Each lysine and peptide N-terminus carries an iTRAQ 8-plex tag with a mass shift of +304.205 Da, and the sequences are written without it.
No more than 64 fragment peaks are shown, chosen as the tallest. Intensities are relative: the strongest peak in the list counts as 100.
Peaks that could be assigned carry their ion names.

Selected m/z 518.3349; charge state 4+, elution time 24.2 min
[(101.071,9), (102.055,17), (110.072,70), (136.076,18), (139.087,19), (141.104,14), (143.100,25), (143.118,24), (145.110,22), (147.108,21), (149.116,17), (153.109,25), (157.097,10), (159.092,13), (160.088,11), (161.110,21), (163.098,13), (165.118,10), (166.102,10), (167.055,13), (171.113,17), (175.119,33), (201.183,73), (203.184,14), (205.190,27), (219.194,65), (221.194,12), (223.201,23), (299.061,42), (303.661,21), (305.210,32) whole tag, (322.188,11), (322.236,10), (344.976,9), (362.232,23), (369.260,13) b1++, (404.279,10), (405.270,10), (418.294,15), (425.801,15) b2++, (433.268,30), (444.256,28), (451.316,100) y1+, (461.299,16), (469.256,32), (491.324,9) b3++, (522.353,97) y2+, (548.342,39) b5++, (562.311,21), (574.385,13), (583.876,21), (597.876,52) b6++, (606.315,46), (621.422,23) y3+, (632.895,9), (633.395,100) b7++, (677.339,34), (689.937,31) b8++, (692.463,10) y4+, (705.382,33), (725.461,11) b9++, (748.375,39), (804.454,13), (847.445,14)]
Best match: KIMGGVALAVAK (prob. 0.99)
Modified residues: only the fixed ones
Elemental formula: C73[13C]21H168N23[15N]3O22S
Precursor mass error: -2.8 ppm
Protein: Hemoglobin, alpha embryonic 5 (A0A3Q1EWQ7)
Likely interfering peptide: GAENAVVHFFR (3+), giving 175.119 y1+ | 322.188 y2+ | 433.268 b2+ | 469.256 y3+ | 562.311 b3+ | 606.315 y4+ | 705.382 y5+ | 804.454 y6+

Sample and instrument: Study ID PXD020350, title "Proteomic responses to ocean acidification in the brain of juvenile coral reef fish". Organism of origin: Acanthochromis polyacanthus. Conditions of this sample: material: whole brain; time: juvenile, 5 weeks old; extract: protein, tryptic peptides, SCX fractionated; mixed channels: control and elevated CO2 (short-term, long-term, inter-generational) for sensitive and tolerant parental phenotypes. Digested with trypsin. Instrument of acquisition: Q Exactive HF.